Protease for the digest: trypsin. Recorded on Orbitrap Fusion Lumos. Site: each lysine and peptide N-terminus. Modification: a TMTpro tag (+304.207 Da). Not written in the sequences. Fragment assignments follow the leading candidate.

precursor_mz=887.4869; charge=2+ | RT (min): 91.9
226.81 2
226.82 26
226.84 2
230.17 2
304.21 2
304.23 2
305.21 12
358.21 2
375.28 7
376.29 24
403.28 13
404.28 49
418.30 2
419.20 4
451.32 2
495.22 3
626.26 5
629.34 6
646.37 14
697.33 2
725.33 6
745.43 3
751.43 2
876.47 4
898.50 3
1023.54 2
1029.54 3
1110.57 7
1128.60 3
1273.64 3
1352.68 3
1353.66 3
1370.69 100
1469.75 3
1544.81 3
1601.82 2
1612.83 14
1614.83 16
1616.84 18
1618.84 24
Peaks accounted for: y6 at 646.37 | y8 at 876.47 | y9 at 1023.54 | y10 at 1110.57 | y11 at 1273.64 | y12 at 1370.69 | b1 at 404.28 | b4 at 751.43 | b5 at 898.50 | b6 at 1029.54 | b7 at 1128.60 | y4-17 at 419.20 | y6-17 at 629.34 | y12-18 at 1352.68 | y12-17 at 1353.66 | a1 at 376.29 | internal PIF at 358.21 | internal PYSF at 495.22 | internal PYSFM at 626.26 | internal PYSFMV at 725.33 | whole tag at 305.21
Ranked matches: {"VPYSFMVPIFGGR": 0.65, "VPYSFMVPLFGGR": 0.30}
Leucine and isoleucine cannot be told apart here.
Precursor neutral mass: 1772.959 Da